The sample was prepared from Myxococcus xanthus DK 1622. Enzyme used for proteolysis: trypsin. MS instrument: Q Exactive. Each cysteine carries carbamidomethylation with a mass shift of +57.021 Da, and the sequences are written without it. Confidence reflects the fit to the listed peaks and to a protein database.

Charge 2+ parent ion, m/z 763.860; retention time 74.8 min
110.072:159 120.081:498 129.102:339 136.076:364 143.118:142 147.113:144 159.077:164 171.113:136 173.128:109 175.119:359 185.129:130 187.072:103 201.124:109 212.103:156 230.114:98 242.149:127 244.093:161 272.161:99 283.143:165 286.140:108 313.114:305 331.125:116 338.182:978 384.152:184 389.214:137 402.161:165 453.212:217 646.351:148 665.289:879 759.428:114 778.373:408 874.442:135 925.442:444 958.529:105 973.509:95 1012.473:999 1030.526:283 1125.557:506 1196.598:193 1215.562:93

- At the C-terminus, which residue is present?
  Arginine (R).

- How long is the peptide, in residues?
  The peptide has 14 residues.

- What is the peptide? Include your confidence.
  GDASALSFLPDDYR - firm, 99%

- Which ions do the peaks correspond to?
  175.119	y1 +R
338.182	y2 +Y
453.212	y3 +D
665.289	y5 +PD
778.373	y6 +L
925.442	y7 +F
1012.473	y8 +S
1125.557	y9 +L
1196.598	y10 +A
244.093	b3 +GDA
331.125	b4 +S
402.161	b5 +A
313.114	b4-H2O
384.152	b5-H2O
159.077	AS internal
173.128	LS-CO internal
185.129	AL internal
187.072	DA internal
201.124	LS internal
212.103	ASA-H2O internal
230.114	ASA internal
272.161	SAL internal
120.081	immonium F
136.076	immonium Y